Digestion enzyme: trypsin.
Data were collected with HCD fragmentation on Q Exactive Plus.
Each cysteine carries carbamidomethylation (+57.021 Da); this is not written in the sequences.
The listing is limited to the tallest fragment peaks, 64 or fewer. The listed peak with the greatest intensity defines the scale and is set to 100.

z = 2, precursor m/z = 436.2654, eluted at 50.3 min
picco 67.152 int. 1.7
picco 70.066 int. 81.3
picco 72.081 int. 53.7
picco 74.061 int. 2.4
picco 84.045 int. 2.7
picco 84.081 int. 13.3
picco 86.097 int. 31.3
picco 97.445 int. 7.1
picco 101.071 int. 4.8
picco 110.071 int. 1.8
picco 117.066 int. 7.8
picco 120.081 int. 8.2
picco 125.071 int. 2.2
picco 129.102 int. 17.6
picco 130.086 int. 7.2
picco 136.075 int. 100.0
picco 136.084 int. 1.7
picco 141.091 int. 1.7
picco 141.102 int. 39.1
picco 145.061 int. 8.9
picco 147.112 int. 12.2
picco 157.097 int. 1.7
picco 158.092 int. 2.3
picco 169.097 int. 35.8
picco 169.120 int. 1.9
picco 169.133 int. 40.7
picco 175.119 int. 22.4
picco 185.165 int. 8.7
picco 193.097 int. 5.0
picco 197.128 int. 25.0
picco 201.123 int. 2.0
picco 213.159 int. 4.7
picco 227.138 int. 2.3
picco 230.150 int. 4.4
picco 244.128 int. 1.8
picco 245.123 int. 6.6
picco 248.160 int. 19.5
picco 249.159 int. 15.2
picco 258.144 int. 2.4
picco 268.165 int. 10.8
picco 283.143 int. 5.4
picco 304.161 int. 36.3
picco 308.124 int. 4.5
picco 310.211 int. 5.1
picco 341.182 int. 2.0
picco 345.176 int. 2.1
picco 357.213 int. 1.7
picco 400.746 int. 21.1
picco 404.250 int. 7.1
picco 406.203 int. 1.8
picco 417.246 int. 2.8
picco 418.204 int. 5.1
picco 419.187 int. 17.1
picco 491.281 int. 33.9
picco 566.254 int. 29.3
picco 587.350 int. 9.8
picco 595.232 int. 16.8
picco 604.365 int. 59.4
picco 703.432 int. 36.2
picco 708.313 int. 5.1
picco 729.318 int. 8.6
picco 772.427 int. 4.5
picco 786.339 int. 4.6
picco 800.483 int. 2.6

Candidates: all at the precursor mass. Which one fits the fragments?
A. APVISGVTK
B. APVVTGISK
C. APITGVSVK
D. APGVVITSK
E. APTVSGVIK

Result: A, APVISGVTK. b and y ions with a match: 10 for A, 8 for B, 5 for C, 5 for D and 5 for E.

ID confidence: high
Peak labels:
  70.066 immonium P
  72.081 immonium V
  74.061 immonium T
  84.081 immonium K-17
  86.097 immonium L/I
  117.066 int(SG-28)
  129.102 y1-18
  130.086 y1-17
  141.102 a2
  145.061 int(SG)
  147.112 y1
  157.097 int(GV)
  169.097 b2
  169.133 int(PV-28)
  185.165 int(VI-28)
  197.128 int(PV)
  201.123 int(IS)
  213.159 int(VI)
  230.150 y2-18
  244.128 int(SGV)
  248.160 y2
  258.144 int(ISG)
  268.165 b3
  310.211 int(PVI)
  345.176 int(SGVT)
  357.213 int(VISG)
  400.746 y8^2+
  404.250 y4
  491.281 y5
  604.365 y6
  703.432 y7
  800.483 y8